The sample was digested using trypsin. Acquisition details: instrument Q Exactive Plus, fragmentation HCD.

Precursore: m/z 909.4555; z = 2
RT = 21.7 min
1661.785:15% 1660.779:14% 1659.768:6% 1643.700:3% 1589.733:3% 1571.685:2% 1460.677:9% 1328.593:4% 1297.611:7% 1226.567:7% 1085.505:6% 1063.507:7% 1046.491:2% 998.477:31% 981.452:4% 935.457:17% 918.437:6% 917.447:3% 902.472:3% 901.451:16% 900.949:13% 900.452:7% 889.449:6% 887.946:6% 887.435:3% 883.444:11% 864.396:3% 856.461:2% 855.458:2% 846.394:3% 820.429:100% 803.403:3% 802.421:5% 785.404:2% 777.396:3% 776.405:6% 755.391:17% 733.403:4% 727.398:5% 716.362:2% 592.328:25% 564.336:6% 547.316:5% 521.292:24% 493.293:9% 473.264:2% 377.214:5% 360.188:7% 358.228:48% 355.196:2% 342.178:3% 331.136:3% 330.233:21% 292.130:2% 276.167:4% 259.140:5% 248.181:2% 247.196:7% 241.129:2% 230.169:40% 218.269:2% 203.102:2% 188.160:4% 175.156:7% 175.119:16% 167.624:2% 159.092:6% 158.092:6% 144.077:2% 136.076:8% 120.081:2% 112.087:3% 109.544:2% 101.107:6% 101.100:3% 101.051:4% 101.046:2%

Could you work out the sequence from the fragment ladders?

Since the precursor at m/z 909.4555 has charge 2+, its neutral mass is 1816.896 Da.

y ions read from the C-terminal end; the starting point is water plus a proton (19.018):
y1 175.119: +156.101 = R
y2 276.167: +101.048 = T
y3 377.214: +101.047 = T
y5 547.316: +170.102 = possibly A + V, or G + L/I (order not shown)
y6 733.403: +186.087 = W
y7 820.429: +87.026 = S
y8 935.457: +115.028 = perhaps D
y9 1063.507: +128.050 = Q
y10 1226.567: +163.060 = Y
y11 1297.611: +71.044 = A
y12 1460.677: +163.066 = Y
Last y ion to whole peptide (MH+): 357.23 = Q with the terminal +229.16

Reading the b ions from the N-terminus, with a proton (1.007) as the start:
b1 358.228: +357.221 = Q with the terminal +229.16
b2 521.292: +163.064 = Y
b3 592.328: +71.036 = A
b4 755.391: +163.063 = Y
b5 883.444: +128.053 = Q
b6 998.477: +115.033 = perhaps D
b7 1085.505: +87.028 = S
b9 1328.593: +243.088 = possibly D + Q, or E + N, or G + W (order not shown)

Across the two ladders, b 1328.593 to the complement of y 547.316: 57.00 = G
Across the two ladders, b 1328.593 to the complement of y 377.214: 113.10 = L/I

From these steps alone: (tmt)-QYAYQ[115.033 Da]SWGLTTR. Any L could be I.

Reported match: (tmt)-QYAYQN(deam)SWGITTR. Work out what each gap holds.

Gap 115.033 -> N(deam) (115.027)
The whole peptide comes to 1816.895 Da, against 1816.896 measured.

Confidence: 99%
Peak identities: {"y1": 175.119, "y2": 276.167, "y3": 377.214, "y5": 547.316, "y6": 733.403, "y7": 820.429, "y8": 935.457, "y9": 1063.507, "y10": 1226.567, "y11": 1297.611, "y12": 1460.677, "b1": 358.228, "b2": 521.292, "b3": 592.328, "b4": 755.391, "b5": 883.444, "b6": 998.477, "b7": 1085.505, "b9": 1328.593, "y1-NH3": 158.092, "y2-NH3": 259.140, "y3-NH3": 360.188, "y4-NH3": 473.264, "y6-NH3": 716.362, "y7-H2O": 802.421, "y7-NH3": 803.403, "y8-H2O": 917.447, "y8-NH3": 918.437, "y9-NH3": 1046.491, "b6-NH3": 981.452, "a1": 330.233, "a2": 493.293, "a3": 564.336, "a4": 727.398, "a5": 855.458, "precursor-H2O^2+": 900.452, "precursor-NH3^2+": 900.949, "int TT": 203.102, "int YQ": 292.130, "immonium R-NH3": 112.087, "immonium Y": 136.076, "immonium W": 159.092, "tag ion": 230.169, "a5 iso1": 856.461, "precursor-NH3^2+ iso1": 901.451}